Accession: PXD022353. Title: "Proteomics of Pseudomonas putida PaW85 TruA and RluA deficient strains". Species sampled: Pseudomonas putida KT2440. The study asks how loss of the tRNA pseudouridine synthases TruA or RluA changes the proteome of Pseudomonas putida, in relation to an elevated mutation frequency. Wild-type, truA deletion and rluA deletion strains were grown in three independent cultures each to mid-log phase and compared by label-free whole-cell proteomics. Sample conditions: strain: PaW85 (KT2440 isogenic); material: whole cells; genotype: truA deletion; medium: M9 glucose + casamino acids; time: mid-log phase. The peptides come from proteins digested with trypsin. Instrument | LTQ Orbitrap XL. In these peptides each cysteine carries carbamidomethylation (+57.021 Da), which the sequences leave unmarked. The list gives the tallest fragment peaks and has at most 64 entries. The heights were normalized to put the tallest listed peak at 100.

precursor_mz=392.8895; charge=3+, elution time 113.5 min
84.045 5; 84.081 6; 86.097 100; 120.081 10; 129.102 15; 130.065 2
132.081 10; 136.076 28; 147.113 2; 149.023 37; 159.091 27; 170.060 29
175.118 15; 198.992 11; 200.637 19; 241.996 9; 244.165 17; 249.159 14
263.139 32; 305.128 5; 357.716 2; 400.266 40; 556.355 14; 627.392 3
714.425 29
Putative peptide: WYLSAGVPKR (confident)
Modifications: none
Calculated mass: 1175.6451 Da
Error: +1.3 ppm
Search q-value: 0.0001
Order taken from the database: W1-L3, G6-V7, P8-K9
Interpreted peaks: [(84.081, "imm. K-17"), (86.097, "imm. L/I"), (136.076, "imm. Y"), (159.091, "imm. W"), (175.118, "y1"), (200.637, "y3^2"), (357.716, "y7^2"), (400.266, "y3"), (556.355, "y5"), (627.392, "y6"), (714.425, "y7")]